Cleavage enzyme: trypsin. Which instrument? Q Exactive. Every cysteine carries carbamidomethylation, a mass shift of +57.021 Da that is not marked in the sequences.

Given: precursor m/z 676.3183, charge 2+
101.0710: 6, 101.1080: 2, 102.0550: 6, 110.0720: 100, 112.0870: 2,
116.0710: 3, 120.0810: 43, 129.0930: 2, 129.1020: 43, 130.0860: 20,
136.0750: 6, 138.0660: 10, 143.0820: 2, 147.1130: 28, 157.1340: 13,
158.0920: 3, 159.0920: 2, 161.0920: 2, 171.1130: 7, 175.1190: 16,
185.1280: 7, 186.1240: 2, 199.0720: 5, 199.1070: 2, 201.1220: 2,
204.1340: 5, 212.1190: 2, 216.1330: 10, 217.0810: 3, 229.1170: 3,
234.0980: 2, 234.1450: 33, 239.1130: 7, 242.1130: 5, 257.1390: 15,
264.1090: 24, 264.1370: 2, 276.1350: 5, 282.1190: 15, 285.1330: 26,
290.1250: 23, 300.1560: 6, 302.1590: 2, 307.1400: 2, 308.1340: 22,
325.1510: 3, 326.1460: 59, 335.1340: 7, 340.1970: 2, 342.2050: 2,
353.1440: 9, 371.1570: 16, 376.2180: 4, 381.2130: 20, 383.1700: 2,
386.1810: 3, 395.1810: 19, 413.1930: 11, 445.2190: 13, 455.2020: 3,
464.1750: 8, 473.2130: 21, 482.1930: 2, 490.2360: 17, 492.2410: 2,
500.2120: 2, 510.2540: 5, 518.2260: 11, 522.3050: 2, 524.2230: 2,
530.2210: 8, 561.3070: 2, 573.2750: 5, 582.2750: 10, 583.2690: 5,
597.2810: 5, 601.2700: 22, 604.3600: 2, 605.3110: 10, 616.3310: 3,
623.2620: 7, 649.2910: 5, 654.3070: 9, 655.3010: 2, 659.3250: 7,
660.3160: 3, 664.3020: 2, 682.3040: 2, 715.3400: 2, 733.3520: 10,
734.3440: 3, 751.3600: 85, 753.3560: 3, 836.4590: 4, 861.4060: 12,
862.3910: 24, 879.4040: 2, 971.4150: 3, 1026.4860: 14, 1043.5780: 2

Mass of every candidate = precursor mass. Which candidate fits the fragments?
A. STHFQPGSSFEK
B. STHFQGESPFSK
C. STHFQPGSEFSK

It is C, STHFQPGSEFSK. b and y ions matched to peaks: 11 for A, 11 for B and 13 for C.

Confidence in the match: very high, 99%
Fragment matches: y1 = 147.11, y2 = 234.15, y3 = 381.21, y4 = 510.25, y5 = 597.28, y6 = 654.31, y7 = 751.36, y9 = 1026.49, y10^2+ = 582.28, b3 = 326.15, b4 = 473.21, b5 = 601.27, b9 = 971.42, y1-H2O = 129.10, y1-NH3 = 130.09, y2-H2O = 216.13, y4-H2O = 492.24, y7-H2O = 733.35, y8-H2O = 861.41, y8-NH3 = 862.39, y10-H2O^2+ = 573.28, b3-H2O = 308.13, b4-H2O = 455.20, b5-H2O = 583.27, a2 = 161.09, a4 = 445.22, internal-SE-H2O = 199.07, internal-SE = 217.08, internal-TH = 239.11, internal-PGS = 242.11, internal-HF-CO = 257.14, internal-FQ = 276.14, internal-HF = 285.13, internal-PGSE = 371.16, internal-THF = 386.18, internal-HFQ = 413.19, internal-PGSEF = 518.23, imm(Q) = 101.07, imm(K) = 101.11, imm(E) = 102.06, imm(H) = 110.07, imm(F) = 120.08